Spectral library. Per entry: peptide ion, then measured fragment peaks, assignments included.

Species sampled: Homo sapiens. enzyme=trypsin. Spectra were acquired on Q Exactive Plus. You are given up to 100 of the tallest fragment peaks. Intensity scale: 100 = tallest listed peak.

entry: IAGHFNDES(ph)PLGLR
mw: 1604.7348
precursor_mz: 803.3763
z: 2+
[120.08,11.6] imm F; [129.10,20.7]; [136.06,54.3]; [139.09,2.5]; [152.06,62.9]; [155.08,4.2];
[158.40,2.7]; [159.11,3.3]; [167.09,26.8] internal GH-CO; [171.11,2.5] internal LG; [175.12,49.4] y1; [178.06,4.7];
[178.13,5.7]; [183.05,2.7]; [187.11,3.1]; [195.09,29.0] internal GH; [201.12,2.9]; [211.14,3.3] internal PL;
[224.81,2.6]; [226.12,3.0]; [231.19,2.4]; [232.08,3.4]; [238.13,3.6]; [242.15,3.1] b3;
[244.16,10.7]; [249.17,3.9]; [250.12,2.8]; [254.54,2.7]; [257.14,4.4] internal HF-CO; [264.14,4.0];
[266.13,17.3] internal AGH; [268.17,3.2] internal PLG; [275.46,2.9]; [277.16,4.2]; [285.13,4.6] internal HF; [288.20,5.3] y2;
[294.12,3.4]; [300.15,12.0]; [312.05,25.6]; [321.19,3.0]; [328.20,3.6] y3-NH3; [330.06,7.4];
[342.16,12.0] internal GHF; [345.22,29.8] y3; [351.21,47.5] a4; [379.21,31.8] b4; [402.23,13.0]; [405.19,3.4];
[413.19,14.4] internal AGHF; [440.29,7.0]; [487.26,4.7]; [498.28,23.2] a5; [514.21,5.2] internal HFND; [526.28,17.9] b5;
[555.28,5.5]; [555.36,93.5] y5; [595.82,5.6]; [624.38,15.0] y6-H3PO4; [633.81,30.2] y11-H3PO4++; [644.81,19.6];
[653.81,11.4]; [662.32,40.5] y12-H3PO4++; [687.37,18.3]; [697.84,38.5] y13-H3PO4++; [705.35,12.9]; [745.37,33.9];
[754.38,100.0] prec-H3PO4++; [763.39,16.5]; [819.40,13.0]; [868.45,19.5] y8-H3PO4; [953.42,17.2] b9-H3PO4; [982.49,70.5] y9-H3PO4;
[1129.56,96.1] y10-H3PO4
Confidence in the match: firm